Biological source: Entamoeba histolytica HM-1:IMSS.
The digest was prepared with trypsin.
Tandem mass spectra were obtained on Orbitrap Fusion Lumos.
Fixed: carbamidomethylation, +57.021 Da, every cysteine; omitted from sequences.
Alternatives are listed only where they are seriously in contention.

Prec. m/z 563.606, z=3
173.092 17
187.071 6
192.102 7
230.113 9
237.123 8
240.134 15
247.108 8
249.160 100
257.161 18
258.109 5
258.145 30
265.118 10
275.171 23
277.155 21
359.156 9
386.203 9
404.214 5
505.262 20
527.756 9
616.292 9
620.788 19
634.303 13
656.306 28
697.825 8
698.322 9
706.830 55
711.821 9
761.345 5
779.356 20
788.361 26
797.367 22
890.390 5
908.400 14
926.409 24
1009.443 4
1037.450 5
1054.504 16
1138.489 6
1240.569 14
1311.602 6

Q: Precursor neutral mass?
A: The calculation (m/z − 1.00728) × 3 returns 1687.796 Da.

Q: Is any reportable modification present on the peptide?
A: No.

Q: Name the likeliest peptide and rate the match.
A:
  IYTAGEKEYETEQK, very strong, 99%

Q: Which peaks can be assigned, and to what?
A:
- y2, 275.171
- y3, 404.214
- y4, 505.262
- y5, 634.303
- y6, 797.367
- y7, 926.409
- y8, 1054.504
- y8^2, 527.756
- y10, 1240.569
- y10^2, 620.788
- y11, 1311.602
- y11^2, 656.306
- y12^2, 706.830
- y13^2, 788.361
- b2, 277.155
- y2-H2O, 257.161
- y2-NH3, 258.145
- y3-H2O, 386.203
- y5-H2O, 616.292
- y6-H2O, 779.356
- y7-H2O, 908.400
- y12-H2O^2, 697.825
- y12-NH3^2, 698.322
- a2, 249.160
- internal-TA, 173.092
- internal-GE, 187.071
- internal-TAG, 230.113
- internal-YT-CO, 237.123
- internal-YT-H2O, 247.108
- internal-EQ, 258.109
- internal-YT, 265.118
- internal-TEQ, 359.156